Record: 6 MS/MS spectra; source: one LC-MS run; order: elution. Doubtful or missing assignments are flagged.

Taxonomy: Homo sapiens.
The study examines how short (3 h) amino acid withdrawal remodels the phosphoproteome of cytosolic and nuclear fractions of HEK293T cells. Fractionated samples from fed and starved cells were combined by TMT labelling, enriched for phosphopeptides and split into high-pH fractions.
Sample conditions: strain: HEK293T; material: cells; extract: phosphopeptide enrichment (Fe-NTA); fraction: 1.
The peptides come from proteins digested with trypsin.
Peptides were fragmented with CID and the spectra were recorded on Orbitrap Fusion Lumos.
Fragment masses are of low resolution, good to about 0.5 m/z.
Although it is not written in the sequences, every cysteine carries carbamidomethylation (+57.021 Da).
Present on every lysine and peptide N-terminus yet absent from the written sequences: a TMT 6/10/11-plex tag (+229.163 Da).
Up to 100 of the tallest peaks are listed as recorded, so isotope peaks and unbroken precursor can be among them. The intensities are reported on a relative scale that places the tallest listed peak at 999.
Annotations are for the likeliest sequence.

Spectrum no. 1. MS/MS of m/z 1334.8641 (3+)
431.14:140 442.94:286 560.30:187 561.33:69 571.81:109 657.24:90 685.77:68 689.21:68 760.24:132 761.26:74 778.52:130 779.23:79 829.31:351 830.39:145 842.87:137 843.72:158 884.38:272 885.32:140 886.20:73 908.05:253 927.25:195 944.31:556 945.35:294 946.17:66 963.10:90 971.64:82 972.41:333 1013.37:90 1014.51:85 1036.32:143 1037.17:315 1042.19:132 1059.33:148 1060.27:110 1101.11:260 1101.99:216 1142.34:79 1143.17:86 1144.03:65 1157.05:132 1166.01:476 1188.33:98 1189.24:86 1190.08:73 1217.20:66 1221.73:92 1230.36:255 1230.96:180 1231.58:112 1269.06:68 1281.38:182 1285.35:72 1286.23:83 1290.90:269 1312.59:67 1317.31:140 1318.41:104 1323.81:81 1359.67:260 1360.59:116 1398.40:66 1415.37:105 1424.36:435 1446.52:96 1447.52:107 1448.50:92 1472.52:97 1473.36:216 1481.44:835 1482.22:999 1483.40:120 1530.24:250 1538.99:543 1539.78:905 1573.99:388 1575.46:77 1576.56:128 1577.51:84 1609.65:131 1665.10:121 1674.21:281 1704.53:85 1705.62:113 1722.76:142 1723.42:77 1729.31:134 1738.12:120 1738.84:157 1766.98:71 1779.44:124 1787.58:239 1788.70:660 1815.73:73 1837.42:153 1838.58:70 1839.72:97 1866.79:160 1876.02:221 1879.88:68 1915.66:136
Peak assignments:
- 431.14: y5
- 442.94: b6++
- 560.30: y6
- 561.33: y6 13C
- 571.81: b8++
- 689.21: y7
- 760.24: y8
- 761.26: y8 13C
- 778.52: b13++
- 829.31: y9-H3PO4
- 830.39: y9-H3PO4 13C
- 842.87: b14++
- 884.38: b6
- 885.32: b6 13C
- 927.25: y9
- 944.31: y10-H3PO4
- 945.35: y10-H3PO4 13C
- 972.41: b16++
- 1013.37: b7
- 1036.32: b17++
- 1042.19: y10
- 1059.33: y11-H3PO4
- 1060.27: y11-H3PO4 13C
- 1101.11: b18++
- 1142.34: b8
- 1188.33: y12-H3PO4
- 1189.24: y12-H3PO4 13C
- 1230.36: b20++
- 1312.59: b10
- 1398.40: y13-NH3
- 1415.37: y13
- 1446.52: y14-H3PO4 or y27-H3PO4++
- 1481.44: b24++
- 1538.99: b25++
- 1575.46: y15-H3PO4
- 1704.53: y16-H3PO4
- 1705.62: y16-H3PO4 13C
Sequences that fit:
- TPQRGDEEGLGGEEEEEEEEEEEDDS[+79.9663]AEEGGAAR | 0.99
Theoretical neutral mass: 4001.5770 Da
Species: Homo sapiens

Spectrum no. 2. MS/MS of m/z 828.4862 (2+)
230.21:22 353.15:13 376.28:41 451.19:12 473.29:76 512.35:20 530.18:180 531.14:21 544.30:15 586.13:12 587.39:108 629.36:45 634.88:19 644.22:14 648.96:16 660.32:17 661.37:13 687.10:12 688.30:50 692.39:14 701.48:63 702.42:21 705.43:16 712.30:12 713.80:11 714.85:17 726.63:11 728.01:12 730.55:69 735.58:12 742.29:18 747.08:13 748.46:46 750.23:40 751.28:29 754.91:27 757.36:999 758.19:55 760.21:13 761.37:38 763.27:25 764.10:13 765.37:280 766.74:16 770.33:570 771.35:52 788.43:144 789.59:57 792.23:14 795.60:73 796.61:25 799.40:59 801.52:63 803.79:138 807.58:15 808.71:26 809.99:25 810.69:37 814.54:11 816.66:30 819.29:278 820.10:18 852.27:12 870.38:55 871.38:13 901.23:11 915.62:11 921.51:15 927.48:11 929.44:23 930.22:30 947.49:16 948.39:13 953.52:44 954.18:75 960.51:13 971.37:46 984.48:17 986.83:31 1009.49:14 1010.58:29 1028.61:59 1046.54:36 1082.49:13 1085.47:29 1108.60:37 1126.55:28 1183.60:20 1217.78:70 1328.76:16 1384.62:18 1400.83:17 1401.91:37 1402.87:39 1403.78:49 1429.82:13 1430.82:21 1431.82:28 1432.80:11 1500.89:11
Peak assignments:
- 376.28: y1
- 473.29: y2
- 512.35: y3-H2O
- 530.18: y3
- 531.14: y3 13C
- 587.39: b1
- 629.36: y4
- 688.30: b2
- 730.55: y5
- 757.36: b3-H3PO4
- 758.19: b3-H3PO4 13C
- 801.52: y6
- 819.29: p-H2O++
- 870.38: y7-H3PO4
- 871.38: y7-H3PO4 13C
- 929.44: b5-H3PO4
- 971.37: y8-H3PO4
- 1010.58: b5-NH3
- 1028.61: b6-H3PO4
- 1085.47: b7-H3PO4
- 1108.60: b6-H2O
- 1126.55: b6
- 1183.60: b7
Sequences that fit:
- KTS[+79.9663]ATVGPK | 0.95
Theoretical neutral mass: 1654.9628 Da
Species: Homo sapiens

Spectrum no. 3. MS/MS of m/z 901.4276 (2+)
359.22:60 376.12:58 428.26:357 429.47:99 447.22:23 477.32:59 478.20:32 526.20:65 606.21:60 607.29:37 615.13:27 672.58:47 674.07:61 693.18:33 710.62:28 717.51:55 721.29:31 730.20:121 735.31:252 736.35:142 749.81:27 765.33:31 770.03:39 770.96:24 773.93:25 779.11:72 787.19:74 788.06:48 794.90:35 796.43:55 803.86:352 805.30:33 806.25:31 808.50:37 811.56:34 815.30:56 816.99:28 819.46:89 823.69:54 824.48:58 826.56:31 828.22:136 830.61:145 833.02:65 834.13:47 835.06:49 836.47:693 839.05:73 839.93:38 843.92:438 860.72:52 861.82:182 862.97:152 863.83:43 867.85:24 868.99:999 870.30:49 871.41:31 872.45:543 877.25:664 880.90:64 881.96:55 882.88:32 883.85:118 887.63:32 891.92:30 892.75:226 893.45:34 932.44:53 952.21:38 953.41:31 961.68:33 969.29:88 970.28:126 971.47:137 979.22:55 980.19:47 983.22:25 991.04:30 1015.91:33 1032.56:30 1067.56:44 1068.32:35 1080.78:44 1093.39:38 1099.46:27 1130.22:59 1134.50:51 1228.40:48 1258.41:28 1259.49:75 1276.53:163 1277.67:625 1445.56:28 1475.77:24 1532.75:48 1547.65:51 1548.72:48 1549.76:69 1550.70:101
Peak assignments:
- 428.26: b2-H3PO4
- 477.32: y2
- 526.20: b2
- 735.31: y4
- 736.35: y4 13C
- 805.30: b5-H2O
- 892.75: p-H2O++
- 969.29: b7-H3PO4
- 1067.56: b7
- 1276.53: y9
Sequences that fit:
- ES[+79.9663]PSLEDEETK | 0.90
Theoretical neutral mass: 1800.8436 Da
Species: Homo sapiens

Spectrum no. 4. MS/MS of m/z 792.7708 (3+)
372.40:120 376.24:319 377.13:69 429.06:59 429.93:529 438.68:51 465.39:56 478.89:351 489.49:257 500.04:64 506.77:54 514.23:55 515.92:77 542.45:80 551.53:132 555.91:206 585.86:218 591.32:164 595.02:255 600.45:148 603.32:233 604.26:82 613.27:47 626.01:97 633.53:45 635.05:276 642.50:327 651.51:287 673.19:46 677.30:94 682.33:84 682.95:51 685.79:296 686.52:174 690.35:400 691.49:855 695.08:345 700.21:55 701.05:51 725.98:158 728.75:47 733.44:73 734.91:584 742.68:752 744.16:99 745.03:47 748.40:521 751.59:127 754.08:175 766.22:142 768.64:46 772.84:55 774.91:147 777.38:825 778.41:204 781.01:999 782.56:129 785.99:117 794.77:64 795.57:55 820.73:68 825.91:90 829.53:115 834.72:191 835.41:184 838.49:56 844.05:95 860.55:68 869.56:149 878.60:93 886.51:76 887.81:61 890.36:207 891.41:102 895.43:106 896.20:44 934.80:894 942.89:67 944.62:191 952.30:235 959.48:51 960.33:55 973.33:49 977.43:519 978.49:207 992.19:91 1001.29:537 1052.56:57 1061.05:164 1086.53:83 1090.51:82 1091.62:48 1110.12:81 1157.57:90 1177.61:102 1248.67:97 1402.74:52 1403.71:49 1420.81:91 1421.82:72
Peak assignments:
- 372.40: b3-H3PO4++
- 376.24: y1
- 377.13: y1 13C
- 429.93: b4-H3PO4++
- 465.39: b5-H3PO4++
- 478.89: b4++
- 514.23: b5++
- 515.92: b6-H3PO4++
- 551.53: b7-H3PO4++
- 595.02: b8-H3PO4++
- 600.45: b7++
- 603.32: y3
- 604.26: y3 13C
- 651.51: b9-H3PO4++
- 690.35: y4
- 691.49: b9-H2O++
- 695.08: b10-H3PO4++
- 700.21: b9++
- 734.91: b10-H2O++
- 751.59: b11-H3PO4++
- 777.38: y5
- 778.41: y5 13C
- 838.49: b13-H3PO4++
- 844.05: b12++
- 878.60: b13-H2O++
- 890.36: y6
- 891.41: y6 13C
- 895.43: b14-H3PO4++
- 944.62: b14++
- 959.48: y7-H2O
- 977.43: y7
- 978.49: y7 13C
- 1001.29: b15++
- 1090.51: y8
- 1091.62: y8 13C
- 1177.61: y9
- 1248.67: y10
- 1402.74: y12-H2O
- 1420.81: y12
- 1421.82: y12 13C
Sequences that fit:
- SKS[+79.9663]DATASISLSSNLK | 0.55
- S[+79.9663]KSDATASISLSSNLK | 0.45
The fragments leave the site open.
Species: Homo sapiens

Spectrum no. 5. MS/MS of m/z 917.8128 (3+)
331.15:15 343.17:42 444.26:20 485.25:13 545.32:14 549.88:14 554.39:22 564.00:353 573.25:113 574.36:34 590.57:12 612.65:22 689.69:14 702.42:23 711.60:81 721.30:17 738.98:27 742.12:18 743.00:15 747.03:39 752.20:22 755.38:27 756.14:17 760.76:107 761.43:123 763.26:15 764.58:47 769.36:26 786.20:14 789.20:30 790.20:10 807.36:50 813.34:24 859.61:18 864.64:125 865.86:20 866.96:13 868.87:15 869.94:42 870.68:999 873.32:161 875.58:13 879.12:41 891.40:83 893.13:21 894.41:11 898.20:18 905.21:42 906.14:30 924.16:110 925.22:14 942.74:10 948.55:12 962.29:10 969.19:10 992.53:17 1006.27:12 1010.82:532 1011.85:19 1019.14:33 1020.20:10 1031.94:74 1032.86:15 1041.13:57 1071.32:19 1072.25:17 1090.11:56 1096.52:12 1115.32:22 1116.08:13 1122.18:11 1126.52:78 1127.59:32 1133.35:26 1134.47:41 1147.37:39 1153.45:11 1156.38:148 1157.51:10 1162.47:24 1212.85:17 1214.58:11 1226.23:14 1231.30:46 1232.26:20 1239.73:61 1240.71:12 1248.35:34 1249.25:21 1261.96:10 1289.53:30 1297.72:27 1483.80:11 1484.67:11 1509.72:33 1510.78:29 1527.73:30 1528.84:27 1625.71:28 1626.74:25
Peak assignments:
- 343.17: y3
- 564.00: b6++
- 573.25: b3
- 574.36: b3 13C
- 711.60: b9++
- 761.43: b10++
- 769.36: b5
- 807.36: y7-H3PO4
- 813.34: y14++
- 905.21: y7
- 906.14: y7 13C
- 924.16: b13++
- 1041.13: y17-H3PO4++
- 1090.11: y17++
- 1126.52: b6
- 1127.59: b6 13C
- 1133.35: y10-H3PO4
- 1134.47: y9
- 1156.38: b17-H3PO4++
- 1231.30: y10
- 1232.26: y10 13C
- 1527.73: y14-H3PO4
- 1528.84: y14-H3PO4 13C
- 1625.71: y14
- 1626.74: y14 13C
Sequences that fit:
- TLEPVKPPTVPNDYMTS[+79.9663]PAR | 0.90
- TLEPVKPPTVPNDYMT[+79.9663]SPAR | 0.05
The fragments leave the site open.
Theoretical neutral mass: 2750.4120 Da
Species: Homo sapiens

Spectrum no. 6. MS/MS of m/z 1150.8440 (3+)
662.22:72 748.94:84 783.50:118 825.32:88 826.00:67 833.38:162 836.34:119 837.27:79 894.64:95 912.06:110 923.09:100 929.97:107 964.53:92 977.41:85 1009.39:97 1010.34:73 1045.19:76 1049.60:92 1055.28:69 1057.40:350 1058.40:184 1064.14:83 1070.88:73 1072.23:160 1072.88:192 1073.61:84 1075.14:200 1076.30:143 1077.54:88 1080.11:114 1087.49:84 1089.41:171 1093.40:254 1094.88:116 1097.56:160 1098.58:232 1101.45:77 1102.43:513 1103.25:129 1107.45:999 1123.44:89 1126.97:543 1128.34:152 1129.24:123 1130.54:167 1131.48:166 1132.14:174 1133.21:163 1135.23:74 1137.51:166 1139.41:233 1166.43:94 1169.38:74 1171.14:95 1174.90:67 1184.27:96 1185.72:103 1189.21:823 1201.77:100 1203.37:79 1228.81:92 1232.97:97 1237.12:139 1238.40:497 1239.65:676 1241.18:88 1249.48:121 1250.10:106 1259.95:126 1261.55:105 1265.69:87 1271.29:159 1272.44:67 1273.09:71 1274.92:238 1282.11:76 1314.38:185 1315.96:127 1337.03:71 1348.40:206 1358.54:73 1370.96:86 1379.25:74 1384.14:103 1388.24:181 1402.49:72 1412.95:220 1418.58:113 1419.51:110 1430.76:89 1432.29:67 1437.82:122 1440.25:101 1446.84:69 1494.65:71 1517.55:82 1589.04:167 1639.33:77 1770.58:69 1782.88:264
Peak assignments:
- 662.22: y5
- 783.50: y14++
- 825.32: b5
- 836.34: y7
- 837.27: y7 13C
- 894.64: b15-H3PO4++
- 964.53: y18++
- 1057.40: b7-H2O
- 1097.56: y10
- 1107.45: y21++
- 1238.40: b8
- 1418.58: y13
- 1419.51: y13 13C
Sequences that fit:
- SS[+79.9663]LDLSYYPTSSSTSFM[+15.9949]SSSSSSSSWLTR | 0.55
- S[+79.9663]SLDLSYYPTSSSTSFM[+15.9949]SSSSSSSSWLTR | 0.30
- SSLDLS[+79.9663]YYPTSSSTSFM[+15.9949]SSSSSSSSWLTR | 0.10
The fragments leave the site open.
Species: Homo sapiens